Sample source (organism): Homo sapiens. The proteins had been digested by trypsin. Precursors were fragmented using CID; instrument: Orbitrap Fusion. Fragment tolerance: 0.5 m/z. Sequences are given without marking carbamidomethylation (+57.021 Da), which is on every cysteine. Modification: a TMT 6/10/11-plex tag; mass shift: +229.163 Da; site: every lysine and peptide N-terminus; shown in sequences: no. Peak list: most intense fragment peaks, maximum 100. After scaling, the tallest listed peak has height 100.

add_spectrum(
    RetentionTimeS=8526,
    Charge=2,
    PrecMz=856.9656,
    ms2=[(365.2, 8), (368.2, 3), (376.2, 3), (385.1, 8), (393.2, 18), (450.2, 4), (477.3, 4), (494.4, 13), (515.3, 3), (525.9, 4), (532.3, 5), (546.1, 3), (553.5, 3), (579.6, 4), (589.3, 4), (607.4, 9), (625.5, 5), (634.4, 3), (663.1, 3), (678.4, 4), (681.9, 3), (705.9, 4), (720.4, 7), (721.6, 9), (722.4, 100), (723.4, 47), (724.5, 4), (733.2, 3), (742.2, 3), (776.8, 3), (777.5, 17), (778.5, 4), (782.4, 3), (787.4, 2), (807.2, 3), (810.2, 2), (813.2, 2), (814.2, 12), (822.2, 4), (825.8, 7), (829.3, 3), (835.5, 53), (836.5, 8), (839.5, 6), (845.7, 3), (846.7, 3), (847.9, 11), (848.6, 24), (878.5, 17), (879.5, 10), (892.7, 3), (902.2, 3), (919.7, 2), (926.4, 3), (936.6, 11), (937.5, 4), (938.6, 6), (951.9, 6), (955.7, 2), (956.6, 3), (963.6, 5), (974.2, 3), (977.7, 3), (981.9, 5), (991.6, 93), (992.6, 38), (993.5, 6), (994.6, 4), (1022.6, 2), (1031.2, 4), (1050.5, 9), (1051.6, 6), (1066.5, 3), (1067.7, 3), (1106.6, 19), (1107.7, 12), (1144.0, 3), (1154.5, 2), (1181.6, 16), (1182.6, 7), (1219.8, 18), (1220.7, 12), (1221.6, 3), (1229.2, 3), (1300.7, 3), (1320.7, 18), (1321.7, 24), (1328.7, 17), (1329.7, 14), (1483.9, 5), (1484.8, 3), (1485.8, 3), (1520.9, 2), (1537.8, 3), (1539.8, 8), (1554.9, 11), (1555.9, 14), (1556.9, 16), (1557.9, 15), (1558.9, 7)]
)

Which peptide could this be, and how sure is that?
YTLDLTGGMFPLR, probability 99%

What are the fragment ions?
365.2 -> a1, 393.2 -> b1, 494.4 -> b2, 515.3 -> y4-NH3, 532.3 -> y4, 589.3 -> b3-H2O, 607.4 -> b3, 720.4 -> y6, 722.4 -> b4, 723.4 -> b4+i, 777.5 -> y7, 778.5 -> y7+i, 835.5 -> b5, 836.5 -> b5+i, 847.9 -> prec-H2O(2+), 878.5 -> y8, 879.5 -> y8+i, 936.6 -> b6, 937.5 -> b6+i, 991.6 -> y9, 992.6 -> y9+i, 1022.6 -> a8, 1050.5 -> b8, 1051.6 -> b8+i, 1106.6 -> y10, 1107.7 -> y10+i, 1181.6 -> b9, 1182.6 -> b9+i, 1219.8 -> y11, 1220.7 -> y11+i, 1300.7 -> a10, 1320.7 -> y12, 1328.7 -> b10, 1329.7 -> b10+i, 1520.9 -> b12-H2O